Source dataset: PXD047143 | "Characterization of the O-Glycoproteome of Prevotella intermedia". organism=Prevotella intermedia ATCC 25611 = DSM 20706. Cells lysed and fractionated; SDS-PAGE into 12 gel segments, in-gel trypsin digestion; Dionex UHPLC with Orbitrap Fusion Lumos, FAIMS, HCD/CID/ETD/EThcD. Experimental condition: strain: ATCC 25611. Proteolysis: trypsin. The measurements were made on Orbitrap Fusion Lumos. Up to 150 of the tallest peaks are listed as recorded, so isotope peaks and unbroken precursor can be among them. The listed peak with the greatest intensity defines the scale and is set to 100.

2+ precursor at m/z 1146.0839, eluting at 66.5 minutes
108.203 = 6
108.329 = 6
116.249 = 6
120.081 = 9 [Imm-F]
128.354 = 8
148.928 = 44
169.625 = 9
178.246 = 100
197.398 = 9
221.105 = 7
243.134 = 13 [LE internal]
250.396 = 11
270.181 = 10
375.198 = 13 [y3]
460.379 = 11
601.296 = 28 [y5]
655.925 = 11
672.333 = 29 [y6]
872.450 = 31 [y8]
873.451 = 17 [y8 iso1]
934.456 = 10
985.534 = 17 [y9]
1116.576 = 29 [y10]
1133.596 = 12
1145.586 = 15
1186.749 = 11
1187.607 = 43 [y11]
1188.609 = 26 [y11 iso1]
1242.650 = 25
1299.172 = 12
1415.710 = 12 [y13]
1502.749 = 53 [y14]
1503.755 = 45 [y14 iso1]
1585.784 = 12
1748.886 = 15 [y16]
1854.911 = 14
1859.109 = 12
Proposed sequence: SVLENFVSDIAMLSLAPEAER
Match probability: 0.99
Modified residues: none
Formula: C100H163N25O34S
Explained intensity: 51%